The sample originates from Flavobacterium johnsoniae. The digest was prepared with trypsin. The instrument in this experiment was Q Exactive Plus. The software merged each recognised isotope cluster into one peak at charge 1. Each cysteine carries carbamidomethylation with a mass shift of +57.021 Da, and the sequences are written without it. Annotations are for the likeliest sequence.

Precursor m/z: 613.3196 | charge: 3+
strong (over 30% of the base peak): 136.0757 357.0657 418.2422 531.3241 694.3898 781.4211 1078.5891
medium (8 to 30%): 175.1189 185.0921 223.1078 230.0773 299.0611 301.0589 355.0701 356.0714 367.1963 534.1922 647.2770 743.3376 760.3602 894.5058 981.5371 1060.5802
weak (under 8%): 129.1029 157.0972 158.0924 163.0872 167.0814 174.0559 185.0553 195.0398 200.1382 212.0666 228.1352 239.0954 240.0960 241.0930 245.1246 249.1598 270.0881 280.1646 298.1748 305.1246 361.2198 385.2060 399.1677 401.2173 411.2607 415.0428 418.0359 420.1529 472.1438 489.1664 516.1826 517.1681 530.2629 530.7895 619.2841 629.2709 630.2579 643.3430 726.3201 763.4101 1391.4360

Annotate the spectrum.
y1 +R: 175.12
y3 +VS: 361.22
y4 +G: 418.24
y5 +I: 531.32
y6 +Y: 694.39
y7 +S: 781.42
y8 +L: 894.51
y9 +S: 981.54
y10 +P: 1078.59
b2 +DN: 230.08
b3 +W[Trp->Kynurenin]: 420.15
b4 +N: 534.19
b5 +I: 647.28
b6 +L: 760.36
y1-NH3: 158.09
y2-NH3: 245.12
y4-NH3: 401.22
y7-H2O: 763.41
y10-H2O: 1060.58
y10-H2O²⁺: 530.79
b2-H2O: 212.07
b4-H2O: 516.18
b4-NH3: 517.17
b5-H2O: 629.27
b5-NH3: 630.26
b6-NH3: 743.34
a5: 619.28
int GV-CO: 129.10
int GV: 157.10
int PS-H2O: 167.08
int PS: 185.09
int NI-CO: 200.14
int NI: 228.14
int LPS-H2O: 280.16
int LPS: 298.17
int NW[Trp->Kynurenin]: 305.12
int PSLS: 385.21
int ILPS: 411.26
imm. Y: 136.08

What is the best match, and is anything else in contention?
DNW[Trp->Kynurenin]NILPSLSYIGVSR [90%]